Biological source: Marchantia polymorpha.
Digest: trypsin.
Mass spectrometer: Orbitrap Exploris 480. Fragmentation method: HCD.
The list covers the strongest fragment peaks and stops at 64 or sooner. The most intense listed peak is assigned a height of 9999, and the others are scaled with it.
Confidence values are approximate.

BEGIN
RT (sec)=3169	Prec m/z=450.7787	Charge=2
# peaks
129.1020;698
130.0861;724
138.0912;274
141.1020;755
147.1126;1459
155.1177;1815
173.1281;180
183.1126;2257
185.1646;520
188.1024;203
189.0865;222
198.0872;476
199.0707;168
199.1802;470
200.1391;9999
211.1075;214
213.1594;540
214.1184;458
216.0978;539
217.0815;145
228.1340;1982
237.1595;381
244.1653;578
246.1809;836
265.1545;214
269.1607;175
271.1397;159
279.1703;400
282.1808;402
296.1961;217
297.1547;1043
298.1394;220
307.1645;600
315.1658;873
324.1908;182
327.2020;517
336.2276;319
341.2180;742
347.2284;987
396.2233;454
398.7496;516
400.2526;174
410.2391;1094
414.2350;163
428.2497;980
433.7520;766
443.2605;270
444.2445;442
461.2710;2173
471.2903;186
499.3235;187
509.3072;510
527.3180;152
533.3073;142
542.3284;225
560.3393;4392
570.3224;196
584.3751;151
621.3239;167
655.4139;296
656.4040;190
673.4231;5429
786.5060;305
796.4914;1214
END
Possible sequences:
1. NLLVNTVK: 0.99
Mods: none
Molecular formula: C40H73N11O12
Calculated mass: 899.5440 Da
Precursor mass error: -1.3 ppm
Share of listed intensity explained: 70%
Precursor neutral mass: 899.543 Da
Peak assignments: 200.14 a2+, 673.42 y6+, 560.34 y5+, 461.27 y4+, 228.13 b2+, 147.11 y1+, 297.15 int. VNT-H2O, 347.23 y3+, 428.25 int. LVNT, 315.17 int. VNT, 246.18 y2+, 341.22 b3+, 130.09 y1-NH3+, 129.10 y1-H2O+, 213.16 int. LV, 216.10 int. NT, 185.16 int. LV-CO, 327.20 int. LVN, 198.09 int. NT-H2O, 214.12 int. VN, 444.24 y4-NH3+, 786.51 y7+, 655.41 y6-H2O+, 443.26 y4-H2O+, 542.33 y5-H2O+, 211.11 b2-NH3+, 188.10 int. NT-CO, 324.19 b3-NH3+, 414.24 int. VNTV